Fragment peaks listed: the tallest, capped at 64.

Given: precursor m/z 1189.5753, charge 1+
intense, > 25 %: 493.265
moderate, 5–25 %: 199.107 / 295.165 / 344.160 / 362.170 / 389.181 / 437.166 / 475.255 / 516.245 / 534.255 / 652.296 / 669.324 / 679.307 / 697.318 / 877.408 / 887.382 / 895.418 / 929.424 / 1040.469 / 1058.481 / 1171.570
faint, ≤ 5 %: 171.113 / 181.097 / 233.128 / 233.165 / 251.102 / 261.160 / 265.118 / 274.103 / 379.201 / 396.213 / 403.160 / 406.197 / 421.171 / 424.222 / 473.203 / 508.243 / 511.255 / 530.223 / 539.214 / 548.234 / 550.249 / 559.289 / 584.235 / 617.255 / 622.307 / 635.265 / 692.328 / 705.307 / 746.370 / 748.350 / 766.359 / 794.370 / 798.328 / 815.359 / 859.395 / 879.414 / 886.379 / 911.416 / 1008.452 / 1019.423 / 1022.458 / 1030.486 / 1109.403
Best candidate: FLYSGEPTYL - 0.99
Mods: none | Molecular formula: C58H80N10O17 | Monoisotopic mass: 1188.5703 Da | Precursor mass error: -1.9 ppm | Share of listed intensity explained: 74% | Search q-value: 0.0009 | Source protein: Bis(monoacylglycero)phosphate synthase CLN5 (CLN5, O75503) | Protein positions: 260-269 | Organism: Homo sapiens | Observed mass: 1188.568 Da
Ion assignments:
| m/z | ion |
|---|---|
| 171.113 | int. PT-CO |
| 181.097 | int. PT-H2O |
| 199.107 | int. PT |
| 233.165 | a2 |
| 251.102 | int. YS |
| 261.160 | b2 |
| 265.118 | int. TY |
| 274.103 | int. SGE |
| 295.165 | y2 |
| 344.160 | int. PTY-H2O |
| 362.170 | int. PTY |
| 396.213 | y3 |
| 424.222 | b3 |
| 437.166 | int. YSGE |
| 475.255 | y4-H2O |
| 493.265 | y4 |
| 511.255 | b4 |
| 622.307 | y5 |
| 669.324 | a6 |
| 679.307 | b6-H2O |
| 697.318 | b6 |
| 748.350 | y7-H2O |
| 766.359 | y7 |
| 794.370 | b7 |
| 877.408 | b8-H2O |
| 895.418 | b8 |
| 911.416 | y8-H2O |
| 929.424 | y8 |
| 1030.486 | a9 |
| 1040.469 | b9-H2O |
| 1058.481 | b9 |
| 1171.570 | precursor-H2O |

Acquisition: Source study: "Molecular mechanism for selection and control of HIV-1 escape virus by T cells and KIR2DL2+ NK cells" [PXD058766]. Organisms in this study: Homo sapiens and Human immunodeficiency virus 1. Conditions of this sample: strain: CD4.221-C*12:02; material: B lymphoblastoid cells; treatment: HIV-1 NL4-3 PolV472A infection; genotype: virus Pol V472A mutant; time: 3 days post infection; extract: HLA class I peptides (W6/32 immunoprecipitation); fraction: even fraction pool. Proteolytic digestion was not part of the sample preparation. The spectra were recorded on Q Exactive HF.